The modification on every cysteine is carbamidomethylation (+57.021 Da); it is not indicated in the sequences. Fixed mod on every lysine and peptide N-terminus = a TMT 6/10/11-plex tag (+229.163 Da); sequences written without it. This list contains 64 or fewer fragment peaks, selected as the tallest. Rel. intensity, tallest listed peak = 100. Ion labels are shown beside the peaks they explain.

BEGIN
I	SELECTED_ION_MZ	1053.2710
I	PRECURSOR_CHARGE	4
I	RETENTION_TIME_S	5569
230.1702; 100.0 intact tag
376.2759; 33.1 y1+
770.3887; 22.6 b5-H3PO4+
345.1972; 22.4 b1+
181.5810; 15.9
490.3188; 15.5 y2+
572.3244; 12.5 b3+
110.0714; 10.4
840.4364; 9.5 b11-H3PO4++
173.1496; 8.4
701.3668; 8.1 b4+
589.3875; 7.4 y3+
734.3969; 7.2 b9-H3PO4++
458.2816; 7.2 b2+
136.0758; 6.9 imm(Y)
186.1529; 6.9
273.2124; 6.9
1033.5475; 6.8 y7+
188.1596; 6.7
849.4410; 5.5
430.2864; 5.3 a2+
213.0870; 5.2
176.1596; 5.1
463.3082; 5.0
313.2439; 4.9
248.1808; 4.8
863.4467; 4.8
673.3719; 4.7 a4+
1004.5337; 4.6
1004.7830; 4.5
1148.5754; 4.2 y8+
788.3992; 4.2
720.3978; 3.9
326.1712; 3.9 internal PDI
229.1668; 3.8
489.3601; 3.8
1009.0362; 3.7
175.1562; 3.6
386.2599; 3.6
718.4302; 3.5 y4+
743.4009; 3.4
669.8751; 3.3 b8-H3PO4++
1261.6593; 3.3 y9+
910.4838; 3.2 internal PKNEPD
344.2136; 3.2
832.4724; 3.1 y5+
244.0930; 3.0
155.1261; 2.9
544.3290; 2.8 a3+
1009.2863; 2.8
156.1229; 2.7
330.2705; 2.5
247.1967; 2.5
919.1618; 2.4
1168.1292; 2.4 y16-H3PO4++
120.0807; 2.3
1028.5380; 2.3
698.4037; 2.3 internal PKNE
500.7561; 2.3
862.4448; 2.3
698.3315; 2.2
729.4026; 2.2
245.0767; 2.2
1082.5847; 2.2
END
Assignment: DLNES(+79.97)PKNEPDIVYEEKT(+79.97)IDNSNEVNK
Est. probability: 0.70
Competing matches: DLNES(+79.97)PKNEPDIVY(+79.97)EEKTIDNSNEVNK - 0.25
Too few site-determining ions to place the modification firmly.
Source protein: Uncharacterized protein (PF3D7_1445700, Q8IL16); Position in protein: 32-58; Species: Plasmodium falciparum; Measured neutral mass: 4209.055 Da

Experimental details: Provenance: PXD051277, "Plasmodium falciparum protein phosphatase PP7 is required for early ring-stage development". Species of origin: Plasmodium falciparum 3D7. The sample: strain: 3D7 DiCre PP7-HA:loxP; material: schizonts (saponin-lysed parasite pellet); medium: RPMI 1640 with Albumax II in human erythrocytes; extract: SMOAC phosphopeptide enrichment, basic reversed-phase fractionation; tmt channels: vehicle (DMSO) vs rapamycin-induced PP7 disruption, 5 each; fraction: fraction 4. Peptides were produced with trypsin as the protease. The spectra come from Orbitrap Eclipse, and fragmentation was by HCD.